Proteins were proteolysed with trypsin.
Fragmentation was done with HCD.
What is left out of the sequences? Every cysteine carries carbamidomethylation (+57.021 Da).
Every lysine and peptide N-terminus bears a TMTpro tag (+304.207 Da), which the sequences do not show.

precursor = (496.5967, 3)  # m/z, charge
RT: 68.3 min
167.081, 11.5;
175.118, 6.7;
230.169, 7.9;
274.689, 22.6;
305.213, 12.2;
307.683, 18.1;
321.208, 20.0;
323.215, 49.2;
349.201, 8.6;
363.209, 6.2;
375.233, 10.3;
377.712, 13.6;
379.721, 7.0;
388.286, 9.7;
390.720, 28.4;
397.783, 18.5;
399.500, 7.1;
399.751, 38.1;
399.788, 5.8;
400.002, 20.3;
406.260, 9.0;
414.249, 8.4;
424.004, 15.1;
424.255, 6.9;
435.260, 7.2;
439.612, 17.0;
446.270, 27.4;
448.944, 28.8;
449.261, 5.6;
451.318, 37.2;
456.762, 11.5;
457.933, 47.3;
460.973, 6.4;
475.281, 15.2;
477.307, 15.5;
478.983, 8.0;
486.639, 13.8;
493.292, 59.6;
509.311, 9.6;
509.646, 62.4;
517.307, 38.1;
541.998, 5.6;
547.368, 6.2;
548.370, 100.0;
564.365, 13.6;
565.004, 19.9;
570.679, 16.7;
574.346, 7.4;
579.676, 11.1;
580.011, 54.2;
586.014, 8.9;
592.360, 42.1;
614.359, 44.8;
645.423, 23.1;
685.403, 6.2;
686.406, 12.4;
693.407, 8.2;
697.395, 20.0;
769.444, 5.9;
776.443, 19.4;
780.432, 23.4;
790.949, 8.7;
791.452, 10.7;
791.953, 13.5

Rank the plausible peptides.
TSVTT[Phospho]PAALSR - 99%

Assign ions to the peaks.
b2	493.292
y6	614.359
b3	592.360
y5	517.307
y4	446.270
y7-H3PO4	697.395
b5-H3PO4	776.443
y6^2	307.683
b2-H2O	475.281
a3	564.365
whole tag	305.213
y3	375.233
b1	406.260
y7-H3PO4^2	349.201
b4	693.407
b3-H2O	574.346
y1	175.118
y9-H3PO4^2	449.261